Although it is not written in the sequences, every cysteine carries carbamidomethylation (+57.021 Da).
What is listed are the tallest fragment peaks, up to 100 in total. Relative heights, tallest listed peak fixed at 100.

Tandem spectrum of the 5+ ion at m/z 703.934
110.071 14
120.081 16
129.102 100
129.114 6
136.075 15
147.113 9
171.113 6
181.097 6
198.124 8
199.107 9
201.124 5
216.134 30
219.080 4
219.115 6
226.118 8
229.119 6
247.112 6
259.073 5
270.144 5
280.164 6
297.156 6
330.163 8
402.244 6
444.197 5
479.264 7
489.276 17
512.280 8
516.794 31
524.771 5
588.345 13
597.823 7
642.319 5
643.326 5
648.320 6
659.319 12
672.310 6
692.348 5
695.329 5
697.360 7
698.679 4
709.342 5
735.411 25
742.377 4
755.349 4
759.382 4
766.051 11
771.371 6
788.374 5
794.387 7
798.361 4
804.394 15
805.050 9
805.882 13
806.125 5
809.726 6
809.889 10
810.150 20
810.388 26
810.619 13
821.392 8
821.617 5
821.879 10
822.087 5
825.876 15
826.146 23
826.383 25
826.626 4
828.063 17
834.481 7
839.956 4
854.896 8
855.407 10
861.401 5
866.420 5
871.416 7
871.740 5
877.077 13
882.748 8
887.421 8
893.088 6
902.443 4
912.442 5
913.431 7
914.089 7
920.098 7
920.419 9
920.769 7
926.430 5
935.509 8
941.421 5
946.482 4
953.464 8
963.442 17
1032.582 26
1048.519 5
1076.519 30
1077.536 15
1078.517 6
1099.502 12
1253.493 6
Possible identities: {"SKPGAAM[Oxidation]VEM[Oxidation]ADGYAVDRAITHLNNNFMFGQK": "90%"}
Modified residues: oxidation on M7 and oxidation on M10; Share of listed intensity explained: 36%; Bond coverage: 15 of 31
Annotated peaks: immonium H (110.071), immonium F (120.081), y1-H2O (129.102), immonium R (129.114), immonium Y (136.075), y1 (147.113), b2-H2O (198.124), b2-NH3 (199.107), b2 (216.134), PGA internal (226.118), PGAA internal (297.156), b7(2+) (330.163), y4 (479.264), b6 (512.280), b7 (659.319), y20(3+) (766.051), y21(3+) (804.394), y22(3+) (828.063), y7 (871.416), y23(3+) (877.077), b9 (887.421), y24(3+) (920.098), b26(3+) (920.419), b18(2+) (941.421), y16(2+) (953.464), y9 (1099.502)

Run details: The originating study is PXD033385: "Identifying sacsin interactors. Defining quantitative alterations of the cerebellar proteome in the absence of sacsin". Species listed for the study: Homo sapiens and Mus musculus. Sample conditions: strain: C57BL/6; material: cerebellum; genotype: Sacs knockout; extract: whole tissue lysate (8 M urea); method: Orbitrap Exploris 480. Digestion: trypsin. Fragmentation type: HCD.